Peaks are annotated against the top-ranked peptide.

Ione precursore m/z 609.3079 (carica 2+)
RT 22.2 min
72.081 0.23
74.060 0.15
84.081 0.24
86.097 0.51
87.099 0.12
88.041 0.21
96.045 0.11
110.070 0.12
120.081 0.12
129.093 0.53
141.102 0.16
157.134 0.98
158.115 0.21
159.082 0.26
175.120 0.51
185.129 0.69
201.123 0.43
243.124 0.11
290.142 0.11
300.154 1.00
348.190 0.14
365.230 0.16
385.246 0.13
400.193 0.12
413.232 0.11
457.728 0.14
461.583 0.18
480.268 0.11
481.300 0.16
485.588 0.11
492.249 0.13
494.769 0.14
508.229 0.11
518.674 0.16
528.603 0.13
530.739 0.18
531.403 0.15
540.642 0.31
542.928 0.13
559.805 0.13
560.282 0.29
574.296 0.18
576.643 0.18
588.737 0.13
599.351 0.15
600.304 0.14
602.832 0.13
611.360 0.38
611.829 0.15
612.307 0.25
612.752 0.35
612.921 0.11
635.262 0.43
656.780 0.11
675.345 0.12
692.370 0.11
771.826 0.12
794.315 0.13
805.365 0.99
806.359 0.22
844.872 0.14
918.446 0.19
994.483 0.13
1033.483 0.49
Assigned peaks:
y1 +R 175.120
y2 +D 290.142
y5 +SEE 635.262
y7 +GI 805.365
y8 +I 918.446
y9 +D 1033.483
b2 +AI 185.129
b3 +D 300.154
b4 +I 413.232
y9-H2O++ 508.229
a2 157.134
a4 385.246
parent-H2O++ 600.304
internal IS 201.123
imm. L/I 86.097
imm. L/I isotope 87.099
Interpretation: AIDIGISEEDR
Estimated confidence: strong
Other candidates: none
Formula: C50H84N14O21 | Monoisotopic mass: 1216.5935 Da | Precursor error: +6.3 ppm | Precursor neutral mass: 1216.601 Da | Stretches of unproven order: A1-I2, G5-I6, S7-E9

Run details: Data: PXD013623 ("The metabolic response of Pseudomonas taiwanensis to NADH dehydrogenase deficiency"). Sample organism: Pseudomonas taiwanensis. Experimental condition: strain: VLB120; material: cells. The enzyme used for digestion was trypsin. MS used: 6550 iFunnel Q-TOF LC/MS.